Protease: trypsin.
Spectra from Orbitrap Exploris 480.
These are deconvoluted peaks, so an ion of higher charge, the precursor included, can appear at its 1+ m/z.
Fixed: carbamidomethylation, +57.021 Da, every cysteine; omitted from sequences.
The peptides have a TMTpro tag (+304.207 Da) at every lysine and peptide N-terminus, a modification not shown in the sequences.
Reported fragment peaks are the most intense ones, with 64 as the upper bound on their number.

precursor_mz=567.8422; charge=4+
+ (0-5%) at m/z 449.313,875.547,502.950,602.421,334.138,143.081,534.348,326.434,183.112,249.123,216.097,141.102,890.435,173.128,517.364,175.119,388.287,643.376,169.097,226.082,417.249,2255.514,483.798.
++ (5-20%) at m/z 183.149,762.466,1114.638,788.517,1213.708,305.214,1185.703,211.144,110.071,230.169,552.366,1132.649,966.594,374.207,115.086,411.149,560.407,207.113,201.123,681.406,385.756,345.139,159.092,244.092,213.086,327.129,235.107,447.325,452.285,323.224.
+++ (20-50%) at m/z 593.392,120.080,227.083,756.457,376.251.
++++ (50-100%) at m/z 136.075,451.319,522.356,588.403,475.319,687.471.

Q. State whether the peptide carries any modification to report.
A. No modification to report.

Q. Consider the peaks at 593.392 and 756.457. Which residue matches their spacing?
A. Gap: 163.065 | Match: tyrosine (Y) | Residue mass: 163.063

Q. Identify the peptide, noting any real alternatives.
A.
- AVIVTNETVAPLYAAK (prob. 99%)

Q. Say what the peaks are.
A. 136.075 is imm Y | 451.319 is y1 | 522.356 is y2 | 588.403 is b3 | 475.319 is b2 | 687.471 is b4 | 593.392 is y3 | 756.457 is y4 | 376.251 is b1 | 183.149 is internal PL-CO | 1114.638 is b8-H2O | 788.517 is b5 | 1213.708 is b9-H2O | 305.214 is whole tag | 211.144 is internal PL | 1132.649 is b8 | 966.594 is y6 | 374.207 is internal PLY | 115.086 is internal AA-CO | 560.407 is a3 | 207.113 is internal YA-CO | 201.123 is internal VT | 345.139 is internal TNE | 244.092 is internal NE | 327.129 is internal TNE-H2O | 235.107 is internal YA | 447.325 is a2 | 143.081 is internal AA | 183.112 is internal VT-H2O | 216.097 is internal TN | 141.102 is internal AP-CO | 173.128 is internal VT-CO | 169.097 is internal AP | 226.082 is internal NE-H2O | 483.798 is y6 2+

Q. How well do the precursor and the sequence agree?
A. Computed m/z 567.8419, giving +0.5 ppm error.

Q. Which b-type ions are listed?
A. b1, b2, b3, b4, b5 and b8.

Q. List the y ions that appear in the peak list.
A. y1, y2, y3, y4 and y6.

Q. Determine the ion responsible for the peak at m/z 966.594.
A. Ion: y6. m/z: 966.594. Corresponds to the last 6 residues (PLYAAK), charge 1+.